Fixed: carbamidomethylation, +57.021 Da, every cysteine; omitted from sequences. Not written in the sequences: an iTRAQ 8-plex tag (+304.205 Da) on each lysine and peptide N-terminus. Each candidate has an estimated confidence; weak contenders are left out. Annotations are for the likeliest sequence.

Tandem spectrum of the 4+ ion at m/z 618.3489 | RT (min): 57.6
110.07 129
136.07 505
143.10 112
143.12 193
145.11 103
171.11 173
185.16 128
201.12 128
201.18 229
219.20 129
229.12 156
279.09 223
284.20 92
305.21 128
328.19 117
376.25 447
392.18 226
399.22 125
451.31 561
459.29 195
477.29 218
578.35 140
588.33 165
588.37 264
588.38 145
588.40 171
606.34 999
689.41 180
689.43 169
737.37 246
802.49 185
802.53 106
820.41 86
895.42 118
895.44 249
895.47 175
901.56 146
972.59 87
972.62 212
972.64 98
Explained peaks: y1 +K at 451.31; y2 +H at 588.38; y3 +T at 689.41; y4 +L at 802.49; y5 +V at 901.56; y6 +A at 972.62; b1 +A at 376.25; b2 +T at 477.29; b3 +E at 606.34; b4 +M at 737.37; b6 +TG at 895.44; b2-18 at 459.29; b3-18 at 588.33; b5-18 at 820.41; a3 at 578.35; int GI-28 at 143.12; int GI at 171.11; int DL at 229.12; int YD at 279.09; int IYD at 392.18; int DLVA at 399.22; imm H at 110.07; imm Y at 136.07
Sequence: ATEMTGIYDLVAVLTHK (99%)
Modified residues: only the fixed ones
Elemental formula: C97[13C]14H184N26[15N]2O32S
Calculated mass: 2469.3763 Da
Mass error: -3.9 ppm
Matched intensity: 71%
Cleavages seen: 11 of 16
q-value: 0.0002
Precursor neutral mass: 2469.366 Da

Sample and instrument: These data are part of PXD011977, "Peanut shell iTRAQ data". The analysed material came from Arachis hypogaea. Conditions of this sample: run type: fraction series; material: shell; extract: high-pH reversed-phase peptide fraction; itraq channels: mixed treatment conditions. The digesting enzyme was trypsin. Recorded on TripleTOF 5600.